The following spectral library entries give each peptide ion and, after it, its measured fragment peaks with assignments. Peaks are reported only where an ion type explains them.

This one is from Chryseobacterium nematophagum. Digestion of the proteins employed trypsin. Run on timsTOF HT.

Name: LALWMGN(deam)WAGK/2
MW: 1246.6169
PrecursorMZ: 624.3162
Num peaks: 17
275.1713 2 y3
298.2128 4 b3
300.1722 5 internal LW
444.2272 2 y4-NH3
461.2490 11 y4
467.1966 5 y8-NH3++
475.7090 3 y8++
484.2867 9 b4
532.2531 6 y9++
576.2794 12 y5
615.3282 6 b5
633.2998 49 y6
764.3412 100 y7
950.4190 54 y8
1026.4811 3 b9-H2O
1063.4967 24 y9
1134.5293 7 y10
Match confidence: high, 99%